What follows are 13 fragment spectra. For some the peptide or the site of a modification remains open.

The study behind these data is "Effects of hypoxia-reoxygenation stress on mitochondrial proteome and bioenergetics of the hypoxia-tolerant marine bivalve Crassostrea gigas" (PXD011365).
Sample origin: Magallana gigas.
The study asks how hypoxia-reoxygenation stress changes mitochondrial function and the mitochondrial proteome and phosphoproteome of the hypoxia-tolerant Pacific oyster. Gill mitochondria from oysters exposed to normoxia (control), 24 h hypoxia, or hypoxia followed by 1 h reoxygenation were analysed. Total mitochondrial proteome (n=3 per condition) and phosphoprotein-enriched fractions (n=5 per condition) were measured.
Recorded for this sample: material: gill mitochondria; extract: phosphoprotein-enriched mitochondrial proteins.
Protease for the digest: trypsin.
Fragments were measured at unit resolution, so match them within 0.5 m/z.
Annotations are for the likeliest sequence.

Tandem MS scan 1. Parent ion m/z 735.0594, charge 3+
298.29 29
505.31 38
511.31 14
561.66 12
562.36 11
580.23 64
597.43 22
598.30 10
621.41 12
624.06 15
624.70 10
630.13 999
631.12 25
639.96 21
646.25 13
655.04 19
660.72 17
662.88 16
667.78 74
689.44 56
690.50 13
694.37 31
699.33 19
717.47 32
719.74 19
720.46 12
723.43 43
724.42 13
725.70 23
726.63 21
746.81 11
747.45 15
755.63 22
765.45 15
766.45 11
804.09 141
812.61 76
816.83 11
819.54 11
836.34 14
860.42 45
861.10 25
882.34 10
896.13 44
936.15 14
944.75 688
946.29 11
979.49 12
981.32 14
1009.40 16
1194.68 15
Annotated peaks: 630.13: y17^3, 944.75: y17^2, 804.09: y14^2, 812.61: b15^2, 667.78: y18^3, 580.23: y5, 689.44: y12^2, 860.42: y15^2, 896.13: y16^2, 505.31: y9^2, 298.29: b3-18, 597.43: b6, 755.63: b14^2, 639.96: y11^2, 598.30: b6 13C
Peptide: DSLPAINDVRLPFANPPNPR
Confidence: confident
PTMs: none
Explained intensity: 80%

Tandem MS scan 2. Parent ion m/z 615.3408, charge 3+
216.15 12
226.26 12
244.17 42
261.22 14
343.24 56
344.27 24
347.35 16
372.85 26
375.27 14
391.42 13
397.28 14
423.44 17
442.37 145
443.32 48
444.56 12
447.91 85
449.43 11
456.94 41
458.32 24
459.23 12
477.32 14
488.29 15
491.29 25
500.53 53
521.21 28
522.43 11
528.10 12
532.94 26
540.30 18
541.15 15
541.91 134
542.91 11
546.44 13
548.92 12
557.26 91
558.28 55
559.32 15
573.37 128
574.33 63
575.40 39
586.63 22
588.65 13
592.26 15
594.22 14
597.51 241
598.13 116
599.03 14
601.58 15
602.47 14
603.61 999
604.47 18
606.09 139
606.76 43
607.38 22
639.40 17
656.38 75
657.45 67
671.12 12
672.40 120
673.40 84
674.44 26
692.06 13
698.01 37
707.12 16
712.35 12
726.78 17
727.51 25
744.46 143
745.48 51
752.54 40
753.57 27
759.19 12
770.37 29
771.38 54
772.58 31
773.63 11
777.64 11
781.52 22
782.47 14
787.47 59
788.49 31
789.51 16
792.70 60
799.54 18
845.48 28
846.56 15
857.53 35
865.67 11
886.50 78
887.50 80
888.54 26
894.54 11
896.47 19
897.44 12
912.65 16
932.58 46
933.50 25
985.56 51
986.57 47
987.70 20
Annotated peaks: 744.46: y7, 541.91: b12-18^2, 447.91: b10-18^2, 745.48: y7 13C, 932.58: y9, 244.17: y2-17, 456.94: b10^2, 845.48: y8, 933.50: y9 13C, 846.56: y8 13C
Peptide: QATLGAGLSLSTPTTAINK
Confidence: fairly confident
PTMs: none
Explained intensity: 13%

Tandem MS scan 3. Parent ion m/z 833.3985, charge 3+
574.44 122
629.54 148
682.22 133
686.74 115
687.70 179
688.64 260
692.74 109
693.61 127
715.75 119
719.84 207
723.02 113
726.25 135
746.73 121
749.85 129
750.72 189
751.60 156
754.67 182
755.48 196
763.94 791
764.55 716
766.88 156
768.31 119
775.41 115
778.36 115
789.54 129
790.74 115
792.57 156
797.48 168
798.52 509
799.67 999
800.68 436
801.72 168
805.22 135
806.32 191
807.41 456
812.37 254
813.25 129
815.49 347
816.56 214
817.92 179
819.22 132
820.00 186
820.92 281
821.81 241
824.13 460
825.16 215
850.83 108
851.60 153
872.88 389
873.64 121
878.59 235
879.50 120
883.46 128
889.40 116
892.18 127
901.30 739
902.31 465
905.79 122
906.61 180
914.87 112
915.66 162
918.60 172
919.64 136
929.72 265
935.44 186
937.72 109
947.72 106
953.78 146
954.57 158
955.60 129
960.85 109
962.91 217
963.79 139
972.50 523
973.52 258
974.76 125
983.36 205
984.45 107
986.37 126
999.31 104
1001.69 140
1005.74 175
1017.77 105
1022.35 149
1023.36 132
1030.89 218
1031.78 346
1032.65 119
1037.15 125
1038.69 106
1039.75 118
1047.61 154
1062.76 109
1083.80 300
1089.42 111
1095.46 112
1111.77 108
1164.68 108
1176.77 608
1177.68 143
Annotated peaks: 799.67: y14^2, 763.94: y13^2, 901.30: b7, 1176.77: b20^2, 972.50: b8, 902.31: b7 13C, 872.88: y15^2, 973.52: b8 13C, 918.60: y7, 1047.61: y8, 629.54: y10^2, 574.44: y4
Peptide: FM[+15.9949]VQTMFAPDGPIESQEQLWK
Confidence: tentative
Alternatives: FMVQTM[+15.9949]FAPDGPIESQEQLWK [tentative]

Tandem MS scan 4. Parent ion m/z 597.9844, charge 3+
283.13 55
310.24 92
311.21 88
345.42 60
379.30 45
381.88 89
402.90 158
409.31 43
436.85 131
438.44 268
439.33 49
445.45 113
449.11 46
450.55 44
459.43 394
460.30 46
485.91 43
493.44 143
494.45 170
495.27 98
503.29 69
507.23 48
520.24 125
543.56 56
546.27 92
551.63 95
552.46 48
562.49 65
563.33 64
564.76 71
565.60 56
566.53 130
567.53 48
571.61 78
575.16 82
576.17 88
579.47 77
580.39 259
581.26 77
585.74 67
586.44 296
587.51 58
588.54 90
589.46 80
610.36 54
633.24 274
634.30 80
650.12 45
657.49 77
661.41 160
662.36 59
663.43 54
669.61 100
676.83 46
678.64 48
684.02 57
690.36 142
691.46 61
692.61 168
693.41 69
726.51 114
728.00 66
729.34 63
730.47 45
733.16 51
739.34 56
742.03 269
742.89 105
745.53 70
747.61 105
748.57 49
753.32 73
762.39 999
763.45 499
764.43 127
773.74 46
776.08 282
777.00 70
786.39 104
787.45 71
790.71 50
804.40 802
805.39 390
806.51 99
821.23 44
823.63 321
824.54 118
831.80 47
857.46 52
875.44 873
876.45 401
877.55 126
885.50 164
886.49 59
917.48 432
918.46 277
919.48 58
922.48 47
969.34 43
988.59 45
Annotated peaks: 762.39: y6, 875.44: y7, 804.40: b7, 763.45: y6 13C, 917.48: b8, 876.45: y7 13C, 459.43: b8^2, 805.39: b7 13C, 823.63: b14^2, 918.46: b8 13C, 633.24: b5, 742.03: b13^2, 438.44: y7^2, 580.39: y10^2, 692.61: b12^2, 661.41: y5, 402.90: b7^2, 690.36: b6, 566.53: b10^2, 520.24: b4, 786.39: b7-18, 310.24: y2, 546.27: y4, 634.30: b5 13C, 691.46: b6 13C, 449.11: b3, 988.59: y8, 409.31: y3
Peptide: RYEALGNIITDHVYK
Confidence: confident
PTMs: none
Explained intensity: 58%

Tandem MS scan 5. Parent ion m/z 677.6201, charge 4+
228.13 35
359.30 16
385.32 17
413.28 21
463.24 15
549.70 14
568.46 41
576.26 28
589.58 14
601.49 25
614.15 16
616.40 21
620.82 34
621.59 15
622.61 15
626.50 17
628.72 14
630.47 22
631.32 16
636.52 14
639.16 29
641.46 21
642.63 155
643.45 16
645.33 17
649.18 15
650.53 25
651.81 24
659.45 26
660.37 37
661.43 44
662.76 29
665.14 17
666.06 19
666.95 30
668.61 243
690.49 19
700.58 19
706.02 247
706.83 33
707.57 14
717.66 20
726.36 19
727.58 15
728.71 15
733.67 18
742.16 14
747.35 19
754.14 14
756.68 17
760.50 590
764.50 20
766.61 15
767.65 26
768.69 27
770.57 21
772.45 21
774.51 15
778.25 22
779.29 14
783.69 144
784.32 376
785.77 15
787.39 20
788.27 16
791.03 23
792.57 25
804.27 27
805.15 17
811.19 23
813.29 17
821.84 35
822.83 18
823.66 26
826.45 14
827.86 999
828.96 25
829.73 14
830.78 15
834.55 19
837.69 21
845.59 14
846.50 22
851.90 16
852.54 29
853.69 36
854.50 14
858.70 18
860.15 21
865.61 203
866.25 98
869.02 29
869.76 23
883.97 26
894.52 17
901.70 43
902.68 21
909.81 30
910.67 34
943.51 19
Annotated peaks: 827.86: y24^3, 760.50: y22^3, 706.02: y21^3, 865.61: y25^3, 901.70: y18^2, 228.13: b2, 910.67: y8, 823.66: y16^2, 413.28: b4-17
Peptide: INMAYLSIVGSHAVNGVAALHSEIIK
Confidence: fairly confident
PTMs: none
Explained intensity: 44%

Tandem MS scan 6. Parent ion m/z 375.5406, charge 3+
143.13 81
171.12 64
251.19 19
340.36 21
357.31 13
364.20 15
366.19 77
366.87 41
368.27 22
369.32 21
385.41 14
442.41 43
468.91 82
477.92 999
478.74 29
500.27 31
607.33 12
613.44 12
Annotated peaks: 477.92: y9^2, 468.91: y9-18^2, 143.13: a2, 171.12: b2, 442.41: y8^2
Peptide: GIATNDVGIHK
Confidence: tentative

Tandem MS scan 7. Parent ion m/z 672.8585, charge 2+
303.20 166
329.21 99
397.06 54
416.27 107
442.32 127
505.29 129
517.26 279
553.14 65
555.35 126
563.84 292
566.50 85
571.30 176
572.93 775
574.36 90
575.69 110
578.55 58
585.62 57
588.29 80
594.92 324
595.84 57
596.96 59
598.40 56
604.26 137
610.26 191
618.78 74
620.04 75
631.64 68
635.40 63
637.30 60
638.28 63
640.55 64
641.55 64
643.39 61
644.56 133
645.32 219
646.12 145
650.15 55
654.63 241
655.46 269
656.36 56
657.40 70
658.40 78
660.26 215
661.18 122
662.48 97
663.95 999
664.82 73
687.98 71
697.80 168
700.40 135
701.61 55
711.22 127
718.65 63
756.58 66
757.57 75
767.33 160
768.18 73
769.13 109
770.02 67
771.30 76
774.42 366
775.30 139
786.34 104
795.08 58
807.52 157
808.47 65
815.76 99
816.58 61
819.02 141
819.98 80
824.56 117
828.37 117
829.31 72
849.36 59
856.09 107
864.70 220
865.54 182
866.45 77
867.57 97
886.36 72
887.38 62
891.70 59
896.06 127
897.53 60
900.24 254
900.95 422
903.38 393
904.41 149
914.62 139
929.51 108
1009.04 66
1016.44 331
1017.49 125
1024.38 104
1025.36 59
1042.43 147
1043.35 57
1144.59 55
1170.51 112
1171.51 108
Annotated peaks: 663.95: precursor-18^2, 572.93: y9^2, 903.38: y7, 774.42: y6, 1016.44: y8, 517.26: y4, 645.32: y5, 571.30: b5, 303.20: y2, 904.41: y7 13C, 1042.43: b9, 775.30: y6 13C, 700.40: b6, 442.32: b4, 1017.49: y8 13C, 828.37: b7, 1170.51: b10, 929.51: b8, 416.27: y3, 329.21: b3, 886.36: y7-17, 829.31: b7 13C, 1043.35: b9 13C, 1144.59: y9
Peptide: SLQLEEQTLQR
Confidence: confident
PTMs: none
Explained intensity: 39%

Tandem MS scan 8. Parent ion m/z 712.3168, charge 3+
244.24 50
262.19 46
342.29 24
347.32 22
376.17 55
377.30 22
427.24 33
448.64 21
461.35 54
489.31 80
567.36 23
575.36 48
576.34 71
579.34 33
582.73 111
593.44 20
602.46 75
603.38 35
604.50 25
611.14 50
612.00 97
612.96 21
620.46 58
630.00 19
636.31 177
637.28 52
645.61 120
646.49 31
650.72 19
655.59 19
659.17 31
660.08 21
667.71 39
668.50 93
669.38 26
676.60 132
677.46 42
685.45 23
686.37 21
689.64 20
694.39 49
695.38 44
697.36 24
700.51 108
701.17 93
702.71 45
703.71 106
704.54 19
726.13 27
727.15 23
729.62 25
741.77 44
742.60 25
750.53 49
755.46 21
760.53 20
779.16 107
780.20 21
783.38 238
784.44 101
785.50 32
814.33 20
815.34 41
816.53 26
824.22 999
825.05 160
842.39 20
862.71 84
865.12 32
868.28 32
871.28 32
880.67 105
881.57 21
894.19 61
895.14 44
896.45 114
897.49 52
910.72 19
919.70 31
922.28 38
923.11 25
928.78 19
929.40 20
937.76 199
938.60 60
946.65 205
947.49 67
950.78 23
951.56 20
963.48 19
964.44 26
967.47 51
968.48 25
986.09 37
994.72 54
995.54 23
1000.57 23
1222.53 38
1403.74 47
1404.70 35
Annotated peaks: 783.38: y7, 636.31: y6, 676.60: b11^2, 896.45: y8, 779.16: b13^2, 784.44: y7 13C, 620.46: b10^2, 897.49: y8 13C, 637.28: y6 13C, 967.47: y9, 750.53: b12^2, 579.34: y5, 865.12: y15^2, 968.48: y9 13C
Peptide: QYDWKDSNMALFGSDTEK
Confidence: confident
PTMs: none
Explained intensity: 20%
Protein's organism: Magallana gigas

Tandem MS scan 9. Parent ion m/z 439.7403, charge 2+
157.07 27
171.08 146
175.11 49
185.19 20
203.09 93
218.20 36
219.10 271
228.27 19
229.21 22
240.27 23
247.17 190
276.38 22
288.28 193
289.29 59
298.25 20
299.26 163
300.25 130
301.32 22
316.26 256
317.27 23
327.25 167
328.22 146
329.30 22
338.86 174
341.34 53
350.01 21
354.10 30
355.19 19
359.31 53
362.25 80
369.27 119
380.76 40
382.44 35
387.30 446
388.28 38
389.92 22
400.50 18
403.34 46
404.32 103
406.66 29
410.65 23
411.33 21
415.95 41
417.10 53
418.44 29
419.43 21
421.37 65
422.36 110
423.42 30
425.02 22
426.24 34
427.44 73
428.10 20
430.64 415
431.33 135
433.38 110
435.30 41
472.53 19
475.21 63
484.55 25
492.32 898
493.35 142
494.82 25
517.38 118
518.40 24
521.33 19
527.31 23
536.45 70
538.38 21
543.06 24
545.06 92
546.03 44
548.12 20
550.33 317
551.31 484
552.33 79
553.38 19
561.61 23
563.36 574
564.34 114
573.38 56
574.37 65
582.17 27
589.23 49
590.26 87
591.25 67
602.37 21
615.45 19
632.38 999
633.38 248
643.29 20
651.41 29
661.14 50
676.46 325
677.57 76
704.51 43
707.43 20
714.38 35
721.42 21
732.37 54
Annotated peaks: 492.32: y4, 563.36: y5, 387.30: b4, 430.64: precursor-18^2, 676.46: y6, 316.26: b3, 288.28: y2, 338.86: y6^2, 493.35: y4 13C, 369.27: b4-18, 564.34: y5 13C, 203.09: b2, 677.57: y6 13C, 573.38: b6-18, 435.30: y3, 388.28: b4 13C, 426.24: b5-18, 298.25: b3-18
Peptide: SDLAGFLR
Confidence: confident
PTMs: none
Explained intensity: 39%

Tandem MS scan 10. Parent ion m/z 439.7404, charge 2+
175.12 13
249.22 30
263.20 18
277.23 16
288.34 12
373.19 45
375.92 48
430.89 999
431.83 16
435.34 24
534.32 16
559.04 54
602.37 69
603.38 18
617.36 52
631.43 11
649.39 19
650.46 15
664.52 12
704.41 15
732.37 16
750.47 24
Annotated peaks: 430.89: precursor-18^2, 375.92: y6^2, 435.34: y3, 750.47: y6, 704.41: b7, 175.12: y1
Peptide: GATDVFLR
Confidence: confident
PTMs: none
Explained intensity: 73%

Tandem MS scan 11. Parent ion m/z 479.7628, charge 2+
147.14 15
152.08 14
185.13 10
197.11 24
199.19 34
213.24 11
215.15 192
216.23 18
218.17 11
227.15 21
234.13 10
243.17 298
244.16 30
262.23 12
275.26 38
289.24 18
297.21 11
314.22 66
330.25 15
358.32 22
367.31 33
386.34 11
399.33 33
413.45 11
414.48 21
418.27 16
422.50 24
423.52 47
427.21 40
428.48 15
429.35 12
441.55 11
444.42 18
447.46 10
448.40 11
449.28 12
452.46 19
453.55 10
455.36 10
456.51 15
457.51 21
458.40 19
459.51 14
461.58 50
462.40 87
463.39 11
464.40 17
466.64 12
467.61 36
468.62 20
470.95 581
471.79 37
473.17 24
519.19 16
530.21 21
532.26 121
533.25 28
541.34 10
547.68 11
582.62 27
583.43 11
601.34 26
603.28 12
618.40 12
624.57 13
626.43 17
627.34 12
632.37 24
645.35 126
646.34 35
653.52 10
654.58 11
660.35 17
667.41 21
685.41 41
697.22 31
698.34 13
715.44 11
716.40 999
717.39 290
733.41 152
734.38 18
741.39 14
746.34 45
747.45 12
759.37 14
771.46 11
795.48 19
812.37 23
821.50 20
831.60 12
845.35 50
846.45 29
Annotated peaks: 716.40: y7, 470.95: precursor-18^2, 243.17: b2, 717.39: y7 13C, 215.15: a2, 645.35: y6, 532.26: y5, 314.22: b3, 845.35: y8, 427.21: b4, 646.34: y6 13C, 846.45: y8 13C, 533.25: y5 13C, 812.37: b8
Peptide: LEALNEAAK
Confidence: confident
PTMs: none
Explained intensity: 63%

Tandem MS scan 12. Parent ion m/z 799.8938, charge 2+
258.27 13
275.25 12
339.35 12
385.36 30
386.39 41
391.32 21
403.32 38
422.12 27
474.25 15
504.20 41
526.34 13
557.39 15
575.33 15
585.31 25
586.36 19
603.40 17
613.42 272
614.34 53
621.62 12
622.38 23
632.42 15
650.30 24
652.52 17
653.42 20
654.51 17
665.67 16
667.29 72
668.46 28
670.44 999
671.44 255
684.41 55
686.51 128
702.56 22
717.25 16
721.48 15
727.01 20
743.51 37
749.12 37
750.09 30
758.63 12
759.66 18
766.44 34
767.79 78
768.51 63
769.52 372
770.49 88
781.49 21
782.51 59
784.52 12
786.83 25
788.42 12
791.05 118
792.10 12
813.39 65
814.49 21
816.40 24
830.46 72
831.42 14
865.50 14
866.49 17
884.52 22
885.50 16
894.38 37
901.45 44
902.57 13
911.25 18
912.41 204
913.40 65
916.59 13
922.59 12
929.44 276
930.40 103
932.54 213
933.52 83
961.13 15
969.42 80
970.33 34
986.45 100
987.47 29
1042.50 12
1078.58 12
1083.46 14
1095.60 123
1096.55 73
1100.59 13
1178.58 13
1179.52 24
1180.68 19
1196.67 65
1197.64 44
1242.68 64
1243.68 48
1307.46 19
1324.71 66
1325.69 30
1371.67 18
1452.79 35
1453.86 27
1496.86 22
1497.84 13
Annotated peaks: 670.44: y6, 769.52: y7, 929.44: b7, 613.42: y5, 671.44: y6 13C, 932.54: y8, 912.41: b7-17, 686.51: y11^2, 1095.60: y9, 791.05: precursor-18^2, 930.40: b7 13C, 986.45: b8, 770.49: y7 13C, 933.52: y8 13C, 969.42: b8-17, 1096.55: y9 13C, 830.46: b6, 667.29: b5, 1324.71: b11, 813.39: b6-17, 1196.67: b10, 913.40: b7-17 13C, 1242.68: y10, 614.34: y5 13C, 1243.68: y10 13C, 901.45: a7, 1197.64: b10 13C, 504.20: b4, 403.32: y3, 743.51: y12^2, 1452.79: b12, 970.33: b8-17 13C, 1325.69: b11 13C, 987.47: b8 13C, 668.46: b5 13C, 1453.86: b12 13C, 650.30: b5-17, 1179.52: b10-17, 814.49: b6-17 13C, 1180.68: b10-17 13C, 831.42: b6 13C, 275.25: y2
Peptide: LNEM[+15.9949]YYVGPIQQK
Confidence: confident
PTMs: oxidation on M4
Explained intensity: 78%

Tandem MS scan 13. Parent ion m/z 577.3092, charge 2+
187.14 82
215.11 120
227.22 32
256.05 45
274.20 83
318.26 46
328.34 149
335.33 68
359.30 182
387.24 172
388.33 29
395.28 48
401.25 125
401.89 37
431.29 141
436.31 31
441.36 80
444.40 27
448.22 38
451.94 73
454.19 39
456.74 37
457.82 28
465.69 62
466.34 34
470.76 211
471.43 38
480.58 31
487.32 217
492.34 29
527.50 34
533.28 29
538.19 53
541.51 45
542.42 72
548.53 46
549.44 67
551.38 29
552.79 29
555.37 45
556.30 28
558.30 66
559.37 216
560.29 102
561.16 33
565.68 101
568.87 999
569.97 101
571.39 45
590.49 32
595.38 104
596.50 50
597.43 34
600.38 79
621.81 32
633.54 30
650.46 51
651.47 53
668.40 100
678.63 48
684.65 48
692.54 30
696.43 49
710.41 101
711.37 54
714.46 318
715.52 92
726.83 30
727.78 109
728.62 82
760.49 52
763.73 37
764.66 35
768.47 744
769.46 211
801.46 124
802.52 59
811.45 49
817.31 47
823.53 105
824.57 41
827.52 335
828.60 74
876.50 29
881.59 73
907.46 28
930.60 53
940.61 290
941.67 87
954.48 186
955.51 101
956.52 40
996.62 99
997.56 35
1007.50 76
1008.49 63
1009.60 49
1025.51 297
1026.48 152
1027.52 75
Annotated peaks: 1025.51: y9, 559.37: b5, 954.48: y8, 1026.48: y9 13C, 431.29: y4-17, 801.46: b7-18, 823.53: y7, 595.38: y5, 560.29: b5 13C, 955.51: y8 13C, 710.41: y6, 335.33: y3, 711.37: y6 13C, 596.50: y5 13C, 824.57: y7 13C, 448.22: y4, 876.50: b8, 444.40: b4
Peptide: KAMLDFIGMK
Confidence: confident
PTMs: none
Explained intensity: 20%